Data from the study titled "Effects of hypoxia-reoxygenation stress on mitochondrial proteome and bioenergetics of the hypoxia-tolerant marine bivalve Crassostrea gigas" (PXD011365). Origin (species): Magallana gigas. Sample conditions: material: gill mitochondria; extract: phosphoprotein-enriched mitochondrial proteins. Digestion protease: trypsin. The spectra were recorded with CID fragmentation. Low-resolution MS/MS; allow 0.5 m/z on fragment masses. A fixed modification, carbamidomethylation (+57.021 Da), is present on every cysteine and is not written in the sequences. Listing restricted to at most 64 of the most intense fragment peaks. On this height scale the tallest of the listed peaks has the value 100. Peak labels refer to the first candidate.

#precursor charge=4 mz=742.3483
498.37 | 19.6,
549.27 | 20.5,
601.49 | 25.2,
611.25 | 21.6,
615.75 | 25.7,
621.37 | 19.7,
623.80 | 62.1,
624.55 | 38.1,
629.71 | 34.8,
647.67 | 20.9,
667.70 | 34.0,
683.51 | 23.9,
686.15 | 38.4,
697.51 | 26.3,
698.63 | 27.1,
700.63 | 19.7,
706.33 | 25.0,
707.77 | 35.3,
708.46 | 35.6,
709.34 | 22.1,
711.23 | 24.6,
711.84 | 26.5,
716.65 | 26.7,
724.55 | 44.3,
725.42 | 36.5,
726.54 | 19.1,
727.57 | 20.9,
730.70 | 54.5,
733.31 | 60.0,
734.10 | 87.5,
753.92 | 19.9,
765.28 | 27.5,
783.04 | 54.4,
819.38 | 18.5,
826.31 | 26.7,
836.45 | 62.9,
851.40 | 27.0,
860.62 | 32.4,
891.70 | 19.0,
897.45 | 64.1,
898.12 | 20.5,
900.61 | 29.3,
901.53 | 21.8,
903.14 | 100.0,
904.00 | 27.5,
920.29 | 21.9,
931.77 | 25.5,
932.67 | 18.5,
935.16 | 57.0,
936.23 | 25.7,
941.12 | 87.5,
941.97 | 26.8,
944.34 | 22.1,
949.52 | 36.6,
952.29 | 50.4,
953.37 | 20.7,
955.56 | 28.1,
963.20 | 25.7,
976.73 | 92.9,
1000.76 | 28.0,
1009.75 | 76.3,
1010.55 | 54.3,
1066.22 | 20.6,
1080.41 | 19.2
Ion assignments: 601.49 is b11++; 621.37 is y5; 708.46 is y6; 783.04 is b21+++; 819.38 is y7-NH3; 836.45 is y7; 897.45 is b24+++; 900.61 is b16++; 941.12 is b25+++; 944.34 is b17++; 949.52 is y8; 1009.75 is b18++; 1066.22 is b19++; 1080.41 is y9
Proposed sequence: DHAVQEGLDHVGLWNQSMLQSEDVMK (prob. 0.99)
Modifications: none
Molecular formula: C126H196N36O43S2
Calculated monoisotopic mass: 2965.3698 Da
Share of listed intensity explained: 25%
Bond coverage: 9 of 25
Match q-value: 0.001
Protein match: Delta(3,5)-Delta(2,4)-dienoyl-CoA isomerase, mitochondrial (A0A8W8HWJ5)
Residues: 275-300
Observed mass: 2965.364 Da